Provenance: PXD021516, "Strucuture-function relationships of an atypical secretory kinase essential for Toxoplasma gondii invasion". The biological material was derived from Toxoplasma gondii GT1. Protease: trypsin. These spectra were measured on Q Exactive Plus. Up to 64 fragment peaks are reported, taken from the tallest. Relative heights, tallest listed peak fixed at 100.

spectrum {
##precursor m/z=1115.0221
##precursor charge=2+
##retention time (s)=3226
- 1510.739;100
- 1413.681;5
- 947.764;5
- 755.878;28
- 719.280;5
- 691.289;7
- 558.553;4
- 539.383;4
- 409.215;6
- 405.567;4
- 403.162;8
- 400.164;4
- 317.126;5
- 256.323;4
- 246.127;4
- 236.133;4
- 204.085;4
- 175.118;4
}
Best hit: C[Carbamidomethyl]LEC[Carbamidomethyl]GVPPSSIQTYIDSFR
Match confidence: very likely, 90%
PTMs: carbamidomethylation on C1 and carbamidomethylation on C4
Chemical formula: C96H149N25O32S2
Calculated mass: 2228.0242 Da
Mass error: +2.4 ppm
Intensity explained: 84%
Bonds covered: 5 of 18
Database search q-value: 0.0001
Protein: aspartate--tRNA ligase (TGGT1_202530, S7WAH7)
Organism: Toxoplasma gondii
Marked peaks: [(1510.74, "y(13)"), (755.88, "y(13)^2+"), (403.16, "b(3)"), (691.29, "a(6)"), (409.22, "y(3)"), (1413.68, "y(12)"), (317.13, "internal-C[Carbamidomethyl]GV"), (719.28, "b(6)"), (246.13, "a(2)"), (175.12, "y(1)")]